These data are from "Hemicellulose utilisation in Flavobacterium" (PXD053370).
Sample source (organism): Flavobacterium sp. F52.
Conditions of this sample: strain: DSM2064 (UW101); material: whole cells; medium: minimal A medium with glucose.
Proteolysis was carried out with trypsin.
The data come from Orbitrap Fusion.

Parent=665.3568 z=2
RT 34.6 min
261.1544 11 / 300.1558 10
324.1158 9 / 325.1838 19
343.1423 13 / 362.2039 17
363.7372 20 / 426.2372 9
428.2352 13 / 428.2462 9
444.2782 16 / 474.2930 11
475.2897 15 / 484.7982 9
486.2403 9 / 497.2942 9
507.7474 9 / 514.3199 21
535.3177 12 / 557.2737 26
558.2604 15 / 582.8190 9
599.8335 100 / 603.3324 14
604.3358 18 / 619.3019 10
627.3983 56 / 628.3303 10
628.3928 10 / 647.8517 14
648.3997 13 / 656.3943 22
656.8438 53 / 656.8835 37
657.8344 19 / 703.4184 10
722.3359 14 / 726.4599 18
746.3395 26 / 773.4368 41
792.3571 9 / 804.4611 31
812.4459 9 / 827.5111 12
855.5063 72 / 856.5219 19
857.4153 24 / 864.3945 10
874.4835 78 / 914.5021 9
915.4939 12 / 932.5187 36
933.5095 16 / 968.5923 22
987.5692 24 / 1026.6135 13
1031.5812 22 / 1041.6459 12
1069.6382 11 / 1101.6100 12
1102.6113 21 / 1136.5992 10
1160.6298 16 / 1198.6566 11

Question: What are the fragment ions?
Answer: {"y4": 474.2930, "y5": 603.3324, "y7": 773.4368, "y8": 874.4835, "y9": 987.5692, "y10": 1101.6100, "y11": 1198.6566, "y11^2": 599.8335, "b3": 343.1423, "b5": 557.2737, "prec-NH3^2": 656.8438, "GIE internal": 300.1558, "PNL internal": 325.1838}

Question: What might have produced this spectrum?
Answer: MPNLTGIEVVEK (99%)
Probably co-isolated: RFPIIVELTNK [z=2] - y2 261.1544, y3 362.2039, b5 627.3983, b6 726.4599, b7 855.5063, b8 968.5923, y9 1026.6135, b9 1069.6382